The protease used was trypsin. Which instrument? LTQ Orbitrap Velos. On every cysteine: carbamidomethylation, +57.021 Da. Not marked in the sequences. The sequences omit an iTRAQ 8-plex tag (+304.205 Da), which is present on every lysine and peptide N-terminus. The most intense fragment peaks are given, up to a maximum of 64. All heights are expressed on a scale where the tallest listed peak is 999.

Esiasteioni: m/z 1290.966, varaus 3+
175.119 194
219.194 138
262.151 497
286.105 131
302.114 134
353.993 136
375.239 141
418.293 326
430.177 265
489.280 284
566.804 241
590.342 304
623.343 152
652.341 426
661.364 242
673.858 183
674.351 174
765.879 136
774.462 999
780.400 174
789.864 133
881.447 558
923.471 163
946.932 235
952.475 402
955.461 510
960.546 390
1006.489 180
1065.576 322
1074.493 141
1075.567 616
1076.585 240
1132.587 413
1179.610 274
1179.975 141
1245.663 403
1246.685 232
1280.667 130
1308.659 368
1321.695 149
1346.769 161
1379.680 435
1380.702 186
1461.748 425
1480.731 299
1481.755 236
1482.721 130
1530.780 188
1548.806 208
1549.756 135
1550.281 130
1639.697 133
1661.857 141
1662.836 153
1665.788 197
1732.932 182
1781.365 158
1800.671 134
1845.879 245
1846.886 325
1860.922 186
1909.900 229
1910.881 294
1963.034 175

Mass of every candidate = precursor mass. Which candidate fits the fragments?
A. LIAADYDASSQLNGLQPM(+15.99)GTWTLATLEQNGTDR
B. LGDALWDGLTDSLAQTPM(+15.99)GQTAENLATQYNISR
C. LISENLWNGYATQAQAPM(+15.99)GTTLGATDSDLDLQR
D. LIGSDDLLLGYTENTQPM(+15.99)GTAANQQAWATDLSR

B: LGDALWDGLTDSLAQTPM(+15.99)GQTAENLATQYNISR. Matched b and y ions per candidate: 3 for A, 27 for B, 3 for C and 4 for D.

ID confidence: 99%
Marked peaks: 175.119: y1; 262.151: y2; 302.114: int WD; 375.239: y3; 418.293: b1; 430.177: int PM(+15.99)GQ; 489.280: y4; 590.342: b3; 652.341: y5; 774.462: b5; 780.400: y6; 881.447: y7; 946.932: y17-NH3^2; 952.475: y8; 955.461: y17^2; 960.546: b6; 1065.576: y9; 1075.567: b7; 1132.587: b8; 1179.610: y10; 1245.663: b9; 1308.659: y11; 1379.680: y12; 1461.748: b11; 1480.731: y13; 1530.780: b12-H2O; 1548.806: b12; 1661.857: b13; 1665.788: y15; 1732.932: b14; 1909.900: y17